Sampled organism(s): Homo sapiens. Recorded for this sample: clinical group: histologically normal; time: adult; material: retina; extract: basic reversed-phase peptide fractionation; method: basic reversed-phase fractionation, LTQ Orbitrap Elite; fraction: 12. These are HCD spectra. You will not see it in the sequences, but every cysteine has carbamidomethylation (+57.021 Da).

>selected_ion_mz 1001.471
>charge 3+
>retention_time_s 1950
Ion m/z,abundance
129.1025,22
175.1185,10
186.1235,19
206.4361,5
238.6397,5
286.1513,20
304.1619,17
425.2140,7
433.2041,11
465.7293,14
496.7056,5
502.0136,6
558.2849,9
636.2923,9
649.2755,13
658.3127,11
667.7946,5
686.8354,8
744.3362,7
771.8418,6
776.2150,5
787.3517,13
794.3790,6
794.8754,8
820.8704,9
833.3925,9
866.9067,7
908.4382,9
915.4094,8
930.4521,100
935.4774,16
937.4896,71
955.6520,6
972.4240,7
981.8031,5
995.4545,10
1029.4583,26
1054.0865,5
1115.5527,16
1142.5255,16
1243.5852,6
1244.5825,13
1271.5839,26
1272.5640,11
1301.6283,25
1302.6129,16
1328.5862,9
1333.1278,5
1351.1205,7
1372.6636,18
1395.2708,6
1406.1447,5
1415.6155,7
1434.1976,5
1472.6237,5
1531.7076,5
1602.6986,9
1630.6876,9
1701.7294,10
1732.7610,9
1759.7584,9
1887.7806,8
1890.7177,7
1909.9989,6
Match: REPTSSEQGGLEGSGSAAGEGKPALSEEER (prob. 99%)
Chemical formula: C120H196N38O52
Intensity explained: 62%
Bond coverage: 20 of 29
Source protein: UBX domain-containing protein 1 (UBXN1, Q04323)
Residues: 62-91
Taxon: Homo sapiens
Precursor neutral mass: 3001.391 Da
Residues the ladder does not order: R1-E2, P3-S6, G15-A17, G21-K22, A24-L25, S26-E27
Assignments:
y8 930.45
b12 1271.58
b10 1029.46
y12 1301.63
b2 286.15
internal GK 186.12
y13 1372.66
y2 304.16
y10 1115.55
b11 1142.53
y8(2+) 465.73
b7 787.35
y11 1244.58
y5 649.28
b6 658.31
y3 433.20
parent-H2O(3+) 995.45
b18 1701.73
y1 175.12
b13 1328.59
y10(2+) 558.28
y7 833.39
b12(2+) 636.29
y16(2+) 13C 794.88
b8 915.41
y13(2+) 686.84
b14 1415.62
b9 972.42
y6-H2O 744.34
a12 1243.59
y16(2+) 794.38
b16-NH3(2+) 771.84
b29-NH3(2+) 1406.14